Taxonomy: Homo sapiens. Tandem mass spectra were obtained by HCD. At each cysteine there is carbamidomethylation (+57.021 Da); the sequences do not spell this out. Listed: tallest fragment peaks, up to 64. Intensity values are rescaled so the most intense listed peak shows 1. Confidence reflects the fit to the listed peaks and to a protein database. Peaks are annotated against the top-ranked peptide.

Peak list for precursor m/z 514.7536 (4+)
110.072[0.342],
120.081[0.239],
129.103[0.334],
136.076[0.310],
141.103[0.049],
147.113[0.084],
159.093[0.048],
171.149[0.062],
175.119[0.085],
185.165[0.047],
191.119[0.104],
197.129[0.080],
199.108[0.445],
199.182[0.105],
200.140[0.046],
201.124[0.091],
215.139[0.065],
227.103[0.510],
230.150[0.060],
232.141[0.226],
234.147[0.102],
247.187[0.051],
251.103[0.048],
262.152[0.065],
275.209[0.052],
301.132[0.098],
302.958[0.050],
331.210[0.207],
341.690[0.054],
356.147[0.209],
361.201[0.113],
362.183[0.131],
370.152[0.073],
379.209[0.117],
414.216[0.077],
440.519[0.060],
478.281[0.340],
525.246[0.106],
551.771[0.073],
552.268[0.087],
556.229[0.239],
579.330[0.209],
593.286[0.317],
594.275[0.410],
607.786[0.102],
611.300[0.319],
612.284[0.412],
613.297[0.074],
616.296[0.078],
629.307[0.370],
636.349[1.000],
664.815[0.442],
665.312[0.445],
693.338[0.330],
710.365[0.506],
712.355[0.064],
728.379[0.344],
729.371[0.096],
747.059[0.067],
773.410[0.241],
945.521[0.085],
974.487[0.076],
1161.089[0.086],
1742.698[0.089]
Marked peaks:
imm(H)	110.072
imm(F)	120.081
imm(Y)	136.076
y_1	175.119
int VP	197.129
int PE-CO	199.108
int PE	227.103
y_2	232.141
int YS	251.103
int HY	301.132
y_3	331.210
int PEE	356.147
b_3-H2O	361.201
b_3-NH3	362.183
b_3	379.209
int LHY	414.216
y_4	478.281
b_4-NH3	525.246
y_10++	551.771
y_10++ 13C	552.268
int PEEAE	556.229
y_5	579.330
y_11-NH3++	607.786
b_5-H2O	611.300
b_5-NH3	612.284
y_11++	616.296
b_5	629.307
y_6	636.349
y_12++	664.815
y_12++ 13C	665.312
b_6-H2O	710.365
b_6	728.379
y_7	773.410
Best match: QLHYSVPEEAEHGTFVGR [secure, 99%]
Monoisotopic mass: 2054.9810 Da | Matched intensity: 72% | Organism: Homo sapiens | Stretches of unproven order: Q1-H3, Y4-S5, E9-E11